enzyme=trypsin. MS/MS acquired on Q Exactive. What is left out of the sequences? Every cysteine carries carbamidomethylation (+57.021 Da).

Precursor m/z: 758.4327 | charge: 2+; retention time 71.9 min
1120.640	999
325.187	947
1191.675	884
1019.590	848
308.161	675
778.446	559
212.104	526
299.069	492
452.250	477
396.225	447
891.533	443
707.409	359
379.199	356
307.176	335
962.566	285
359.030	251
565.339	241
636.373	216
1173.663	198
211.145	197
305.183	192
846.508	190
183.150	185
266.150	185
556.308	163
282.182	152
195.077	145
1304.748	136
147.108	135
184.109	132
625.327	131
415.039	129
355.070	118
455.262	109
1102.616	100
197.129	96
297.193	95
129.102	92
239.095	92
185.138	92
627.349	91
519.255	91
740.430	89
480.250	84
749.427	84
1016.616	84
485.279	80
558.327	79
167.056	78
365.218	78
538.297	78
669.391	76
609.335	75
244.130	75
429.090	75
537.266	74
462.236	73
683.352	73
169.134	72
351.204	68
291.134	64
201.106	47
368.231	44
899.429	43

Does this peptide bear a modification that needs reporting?
None to report.

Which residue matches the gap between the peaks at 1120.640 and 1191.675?
Taking the difference yields 71.035, in agreement with alanine (A), residue mass 71.037.

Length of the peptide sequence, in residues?
16 amino acid residues.

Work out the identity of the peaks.
1120.64 = y12+, 325.19 = b3+, 1191.68 = y13+, 1019.59 = y11+, 308.16 = b3-NH3+, 778.45 = y8+, 212.10 = b2+, 452.25 = y4+, 396.23 = b4+, 891.53 = y9+, 707.41 = y7+, 379.20 = b4-NH3+, 307.18 = b3-H2O+, 962.57 = y10+, 565.34 = y5+, 636.37 = y6+, 1173.66 = y13-H2O+, 211.15 = int(PL), 305.18 = y3+, 183.15 = int(PL-CO), 282.18 = int(PLA), 195.08 = b2-NH3+, 1304.75 = y14+, 184.11 = a2+, 625.33 = b7+, 297.19 = a3+, 129.10 = y1-H2O+, 480.25 = b5-NH3+, 749.43 = p-H2O++, 537.27 = b6-NH3+, 368.23 = a4+

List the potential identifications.
NPLATGAIAAAIFGTK
Certainty: 99%
Close rivals: n/a
Apparently also in the isolation window: HDGIFLSEAEGVGLPVVYLGAK (3+, m/z 757.74): 683.35 = b6+, 846.51 = y8+, 899.43 = b8+, 1016.62 = y10+